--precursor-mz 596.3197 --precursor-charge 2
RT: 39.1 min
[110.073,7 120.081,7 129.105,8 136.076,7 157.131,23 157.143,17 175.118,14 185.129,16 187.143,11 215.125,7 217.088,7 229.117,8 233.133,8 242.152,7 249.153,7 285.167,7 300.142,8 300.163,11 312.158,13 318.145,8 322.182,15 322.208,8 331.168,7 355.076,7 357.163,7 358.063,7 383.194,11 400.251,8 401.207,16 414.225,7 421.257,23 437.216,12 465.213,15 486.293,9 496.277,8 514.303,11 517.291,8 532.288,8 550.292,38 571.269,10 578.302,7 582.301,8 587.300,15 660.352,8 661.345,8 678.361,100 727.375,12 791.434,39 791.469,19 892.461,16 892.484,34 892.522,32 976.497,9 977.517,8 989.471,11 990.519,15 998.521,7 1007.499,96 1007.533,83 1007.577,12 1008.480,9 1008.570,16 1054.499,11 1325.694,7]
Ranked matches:
1. ALDTLQEVFR: confident
Mods: none
Molecular formula: C53H86N14O17
Calculated mass: 1190.6295 Da
Precursor mass error: -3.9 ppm
Explained intensity: 46%
Cleavages seen: 8 of 9
Measured neutral mass: 1190.625 Da
Order not shown by the fragments: A1-L2
Ions assigned:
[110.073,7(?) 120.081,7(imm. F) 129.105,8(?) 136.076,7(?) 157.131,23(a2) 157.143,17(?) 175.118,14(y1) 185.129,16(b2) 187.143,11(?) 215.125,7(?) 217.088,7(?) 229.117,8(int(LD)) 233.133,8(?) 242.152,7(?) 249.153,7(?) 285.167,7(?) 300.142,8(?) 300.163,11(?) 312.158,13(?) 318.145,8(?) 322.182,15(y2) 322.208,8(?) 331.168,7(y5-NH3++) 355.076,7(?) 357.163,7(?) 358.063,7(?) 383.194,11(b4-H2O) 400.251,8(?) 401.207,16(b4) 414.225,7(?) 421.257,23(y3) 437.216,12(?) 465.213,15(?) 486.293,9(?) 496.277,8(b5-H2O) 514.303,11(?) 517.291,8(?) 532.288,8(y4-H2O) 550.292,38(y4) 571.269,10(?) 578.302,7(?) 582.301,8(?) 587.300,15(?) 660.352,8(y5-H2O) 661.345,8(?) 678.361,100(y5) 727.375,12(?) 791.434,39(y6) 791.469,19(?) 892.461,16(?) 892.484,34(y7) 892.522,32(?) 976.497,9(?) 977.517,8(?) 989.471,11(?) 990.519,15(?) 998.521,7(?) 1007.499,96(y8) 1007.533,83(?) 1007.577,12(?) 1008.480,9(?) 1008.570,16(?) 1054.499,11(?) 1325.694,7(?)]

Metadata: Descriptive proteome analysis of the venom of the wasp Vespa mandarinia, alongside peptidome and metabolome analyses, to catalogue venom proteins, toxic peptides and bioactive metabolites. This dataset has a single proteomics run and no comparison groups. Sample details: organism: Vespa mandarinia; material: venom sac (female wasp); extract: acetone-precipitated protein, SDS-PAGE in-gel tryptic digest. Enzyme: trypsin. The mass spectrometer used for acquisition was TripleTOF 5600+.